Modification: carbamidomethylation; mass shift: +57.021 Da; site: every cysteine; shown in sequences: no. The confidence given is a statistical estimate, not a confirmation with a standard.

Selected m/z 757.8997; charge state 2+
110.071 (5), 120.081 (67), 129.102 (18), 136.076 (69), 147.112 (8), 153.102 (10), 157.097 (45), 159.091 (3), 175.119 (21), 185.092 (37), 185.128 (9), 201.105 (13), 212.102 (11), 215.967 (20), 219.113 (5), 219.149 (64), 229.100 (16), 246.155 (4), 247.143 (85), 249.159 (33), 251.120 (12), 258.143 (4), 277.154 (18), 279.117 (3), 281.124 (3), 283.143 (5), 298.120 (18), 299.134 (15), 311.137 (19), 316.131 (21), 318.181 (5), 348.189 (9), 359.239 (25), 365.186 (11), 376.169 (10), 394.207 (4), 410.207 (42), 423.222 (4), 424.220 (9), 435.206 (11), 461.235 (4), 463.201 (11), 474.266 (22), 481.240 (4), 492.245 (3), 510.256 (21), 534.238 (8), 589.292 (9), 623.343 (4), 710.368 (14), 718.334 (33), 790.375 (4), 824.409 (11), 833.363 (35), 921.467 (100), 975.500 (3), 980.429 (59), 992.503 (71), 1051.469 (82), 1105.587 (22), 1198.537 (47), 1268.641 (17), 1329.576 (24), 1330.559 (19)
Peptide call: VFYIAPNSLSFEK (prob. 99%)
Mods: none | Formula: C73H107N15O20 | Calculated monoisotopic mass: 1513.7817 Da | Error: +2.1 ppm | Explained intensity: 53% | Source protein: ATP-dependent helicase/deoxyribonuclease subunit B (rexB, Q8DT75) | Residues: 30-42 | Precursor neutral mass: 1513.785 Da
Assigned peaks: 147.112 = y1+ +K | 423.222 = y3+ +FE | 510.256 = y4+ +S | 623.343 = y5+ +L | 710.368 = y6+ +S | 824.409 = y7+ +N | 921.467 = y8+ +P | 461.235 = y8++ | 992.503 = y9+ +A | 1105.587 = y10+ +I | 1268.641 = y11+ +Y | 247.143 = b2+ +VF | 410.207 = b3+ +Y | 129.102 = y1-H2O+ | 258.143 = y2-H2O+ | 492.245 = y4-H2O+ | 219.149 = a2+ | 185.128 = int(IA) | 212.102 = int(PN) | 249.159 = int(YI-CO) | 277.154 = int(YI) | 281.124 = int(PNS-H2O) | 283.143 = int(FY-CO) | 299.134 = int(PNS) | 311.137 = int(FY) | 348.189 = int(YIA) | 424.220 = int(FYI) | 120.081 = F immonium | 136.076 = Y immonium
Probably co-isolated: SPMFAFDEDDLAR, 2+, precursor 757.34. Ions: 175.119 = y1+ | 185.092 = b2+ | 246.155 = y2+ | 316.131 = b3+ | 359.239 = y3+ | 463.201 = b4+ | 474.266 = y4+ | 534.238 = b5+ | 589.292 = y5+ | 718.334 = y6+ | 833.363 = y7+ | 980.429 = y8+ | 1051.469 = y9+ | 1198.537 = y10+ | 1329.576 = y11+

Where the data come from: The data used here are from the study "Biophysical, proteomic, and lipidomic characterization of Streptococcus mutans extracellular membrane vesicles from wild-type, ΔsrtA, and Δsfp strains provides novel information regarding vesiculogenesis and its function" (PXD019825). Source organism: Streptococcus mutans serotype C. Sample details: material: cytoplasmic membrane; medium: Terleckyj defined medium; genotype: sfp deletion. Digestion enzyme: trypsin. Instrument = Q Exactive HF.